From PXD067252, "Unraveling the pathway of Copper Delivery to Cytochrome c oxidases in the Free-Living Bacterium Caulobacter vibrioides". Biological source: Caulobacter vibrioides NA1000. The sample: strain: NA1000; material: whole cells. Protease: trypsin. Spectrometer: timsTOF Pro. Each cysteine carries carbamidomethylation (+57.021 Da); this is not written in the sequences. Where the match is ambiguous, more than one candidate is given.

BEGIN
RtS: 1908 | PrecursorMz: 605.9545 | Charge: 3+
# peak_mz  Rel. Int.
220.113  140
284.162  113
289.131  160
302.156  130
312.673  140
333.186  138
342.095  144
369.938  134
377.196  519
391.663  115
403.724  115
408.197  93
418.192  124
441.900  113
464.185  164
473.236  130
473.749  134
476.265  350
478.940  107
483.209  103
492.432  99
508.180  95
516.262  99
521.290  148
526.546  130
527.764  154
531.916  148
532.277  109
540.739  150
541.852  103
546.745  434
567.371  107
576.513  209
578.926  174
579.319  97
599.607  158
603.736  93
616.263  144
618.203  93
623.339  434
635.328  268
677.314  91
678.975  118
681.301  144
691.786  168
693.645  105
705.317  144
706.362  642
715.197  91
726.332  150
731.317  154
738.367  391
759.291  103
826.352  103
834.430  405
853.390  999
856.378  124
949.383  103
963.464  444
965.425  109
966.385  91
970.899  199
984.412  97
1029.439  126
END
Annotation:
y3 +AMR	377.196
y4 +V	476.265
y5 +F	623.339
y6 +D	738.367
y7 +D	853.390
y14^2	726.332
b5	521.290
b7 +GG	635.328
b8 +A	706.362
b9 +Q	834.430
b10 +E	963.464
y2-17	289.131
y7-18^2	418.192
y8-17^2	483.209
y9-18^2	546.745
b10-18^2	473.236
internal VAM	302.156
Proposed sequence: NIHVGGGAQEDDFVAMR
Conf.: near certain, 99%
Mods: none
Calculated monoisotopic mass: 1814.8370 Da
Precursor mass error: +2.6 ppm
Organism: Caulobacter vibrioides
Measured neutral mass: 1814.842 Da
Order not fixed by the main ion series: N1-H3, V4-G5, A15-R17